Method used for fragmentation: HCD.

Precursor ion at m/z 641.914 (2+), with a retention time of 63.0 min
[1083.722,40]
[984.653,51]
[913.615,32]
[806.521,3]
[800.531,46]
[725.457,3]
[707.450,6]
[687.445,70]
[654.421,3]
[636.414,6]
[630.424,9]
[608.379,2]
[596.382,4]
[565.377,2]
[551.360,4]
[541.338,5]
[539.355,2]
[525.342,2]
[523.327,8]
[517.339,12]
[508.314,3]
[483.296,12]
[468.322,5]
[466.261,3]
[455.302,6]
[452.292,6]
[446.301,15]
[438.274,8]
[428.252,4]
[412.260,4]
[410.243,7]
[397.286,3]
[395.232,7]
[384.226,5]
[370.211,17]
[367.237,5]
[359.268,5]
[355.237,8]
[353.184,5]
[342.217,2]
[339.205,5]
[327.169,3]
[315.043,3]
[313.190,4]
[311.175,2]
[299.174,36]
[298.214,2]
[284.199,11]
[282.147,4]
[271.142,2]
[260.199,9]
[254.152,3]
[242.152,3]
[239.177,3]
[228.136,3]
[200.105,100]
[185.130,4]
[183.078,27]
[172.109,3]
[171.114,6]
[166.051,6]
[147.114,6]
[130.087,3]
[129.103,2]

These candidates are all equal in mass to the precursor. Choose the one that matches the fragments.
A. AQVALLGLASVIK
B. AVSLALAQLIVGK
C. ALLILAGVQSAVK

The peptide is AQVALLGLASVIK (A). Matching the b and y ions to the spectrum gives 16 for A, 2 for B and 3 for C.

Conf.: 99%
Peak labels: y(1)-H2O at 129.103, y(1)-NH3 at 130.087, y(1) at 147.114, internal VA at 171.114, a(2) at 172.109, b(2)-NH3 at 183.078, internal AL at 185.130, b(2) at 200.105, internal QV at 228.136, internal GLA at 242.152, y(2) at 260.199, b(3)-NH3 at 282.147, internal VAL at 284.199, internal ALL at 298.214, b(3) at 299.174, a(4) at 342.217, b(4)-NH3 at 353.184, internal ALLG at 355.237, y(3) at 359.268, b(4) at 370.211, internal VALL at 397.286, internal QVAL at 412.260, y(4) at 446.301, a(5) at 455.302, b(5) at 483.296, y(5) at 517.339, b(6) at 596.382, y(6) at 630.424, y(7) at 687.445, y(8) at 800.531, y(9) at 913.615, y(10) at 984.653, y(11) at 1083.722